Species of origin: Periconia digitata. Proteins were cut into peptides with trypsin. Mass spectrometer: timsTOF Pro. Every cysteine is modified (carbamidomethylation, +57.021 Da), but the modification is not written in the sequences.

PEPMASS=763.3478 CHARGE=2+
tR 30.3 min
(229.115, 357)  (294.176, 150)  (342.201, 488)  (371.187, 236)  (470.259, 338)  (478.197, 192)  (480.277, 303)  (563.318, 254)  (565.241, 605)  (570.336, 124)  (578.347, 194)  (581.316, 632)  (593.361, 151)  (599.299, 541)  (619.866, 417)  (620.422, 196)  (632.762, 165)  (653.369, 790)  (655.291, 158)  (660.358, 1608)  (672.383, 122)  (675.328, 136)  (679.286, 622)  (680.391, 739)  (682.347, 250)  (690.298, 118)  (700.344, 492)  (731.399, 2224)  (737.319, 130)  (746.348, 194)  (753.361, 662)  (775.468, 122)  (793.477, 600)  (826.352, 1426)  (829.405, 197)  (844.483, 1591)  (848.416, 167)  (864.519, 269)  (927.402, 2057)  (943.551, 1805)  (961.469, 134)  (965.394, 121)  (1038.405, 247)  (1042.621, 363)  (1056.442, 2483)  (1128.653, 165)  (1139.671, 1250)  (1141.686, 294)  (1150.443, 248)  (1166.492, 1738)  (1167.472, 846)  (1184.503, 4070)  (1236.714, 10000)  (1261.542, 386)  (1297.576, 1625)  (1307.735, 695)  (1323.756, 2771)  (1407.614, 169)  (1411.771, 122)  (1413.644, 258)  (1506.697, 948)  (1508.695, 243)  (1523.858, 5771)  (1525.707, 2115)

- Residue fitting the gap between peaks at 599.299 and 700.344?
  Difference 101.045, in line with threonine (T) (residue mass 101.048).

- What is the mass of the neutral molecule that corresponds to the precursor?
  1524.681 Da, obtained as 2 × (m/z − 1.00728).

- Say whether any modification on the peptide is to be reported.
  None.

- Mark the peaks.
  b2+ (229.115) | b3+ (342.201) | b4+ (470.259) | y5+ (565.241) | b5+ (599.299) | y6+ (679.286) | b6+ (700.344) | y7+ (826.352) | b7-H2O+ (829.405) | y8+ (927.402) | b8+ (961.469) | y9+ (1056.442) | y10-H2O+ (1166.492) | y10-NH3+ (1167.472) | y10+ (1184.503) | y11+ (1297.576)

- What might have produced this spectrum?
  1) DLIQETFNSTDDK [99%]
Another precursor seems to contribute: LSSPPVVLAPSSTLR/2 at m/z 762.44, with b7+ (680.391) | y7+ (731.399) | b8+ (793.477) | y8+ (844.483) | b9+ (864.519) | y9+ (943.551) | y10+ (1042.621) | y11+ (1139.671) | y13+ (1323.756)